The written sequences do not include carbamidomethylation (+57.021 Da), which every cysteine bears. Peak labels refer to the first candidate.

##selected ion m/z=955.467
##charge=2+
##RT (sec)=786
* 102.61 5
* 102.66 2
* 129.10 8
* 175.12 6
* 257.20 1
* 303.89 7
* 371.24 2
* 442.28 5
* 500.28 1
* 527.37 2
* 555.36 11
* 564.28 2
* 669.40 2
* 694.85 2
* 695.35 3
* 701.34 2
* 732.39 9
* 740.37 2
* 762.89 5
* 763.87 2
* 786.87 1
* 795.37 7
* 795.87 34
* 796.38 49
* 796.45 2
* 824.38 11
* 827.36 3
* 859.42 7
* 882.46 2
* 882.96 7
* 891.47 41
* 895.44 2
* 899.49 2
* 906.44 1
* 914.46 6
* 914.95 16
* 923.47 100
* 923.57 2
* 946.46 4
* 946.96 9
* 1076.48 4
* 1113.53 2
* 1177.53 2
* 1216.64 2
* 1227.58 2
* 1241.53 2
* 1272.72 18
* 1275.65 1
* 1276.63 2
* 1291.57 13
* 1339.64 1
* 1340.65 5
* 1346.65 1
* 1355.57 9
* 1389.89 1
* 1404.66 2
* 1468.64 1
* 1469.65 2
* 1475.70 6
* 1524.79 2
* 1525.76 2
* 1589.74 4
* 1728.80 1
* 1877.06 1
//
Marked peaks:
* 175.12 = y1
* 257.20 = b2
* 371.24 = b3
* 442.28 = b4
* 500.28 = y4-64
* 527.37 = a5
* 555.36 = b5
* 564.28 = y4
* 669.40 = b6
* 701.34 = y5
* 795.37 = y13-64(2+)
* 827.36 = y13(2+)
* 882.46 = b8-17
* 899.49 = b8
* 923.47 = p-64(2+)
* 946.46 = p-18(2+)
* 946.96 = p-17(2+)
* 1076.48 = y8-64
* 1177.53 = y9-64
* 1241.53 = y9
* 1291.57 = y10-64
* 1346.65 = b11
* 1355.57 = y10
* 1404.66 = y11-64
* 1475.70 = b12
* 1524.79 = b13-64
* 1589.74 = y13-64
Peptide call: KKNAINTEM(ox)YHEIM(ox)R
Conf.: 0.99
Theoretical neutral mass: 1908.9186 Da | Share of listed intensity explained: 44% | Bond coverage: 10 of 14 | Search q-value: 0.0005 | Species: Homo sapiens | Neutral mass: 1908.919 Da

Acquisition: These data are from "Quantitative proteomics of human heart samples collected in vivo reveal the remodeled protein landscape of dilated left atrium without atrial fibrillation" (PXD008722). The sample was obtained from Homo sapiens. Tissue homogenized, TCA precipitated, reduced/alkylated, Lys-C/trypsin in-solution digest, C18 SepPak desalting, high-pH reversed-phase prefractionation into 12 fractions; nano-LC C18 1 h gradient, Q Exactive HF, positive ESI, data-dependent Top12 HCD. Sample conditions: material: right atrium biopsy; clinical group: mitral valve regurgitation; fraction: 7. Digested with trypsin. Fragmentation method: HCD.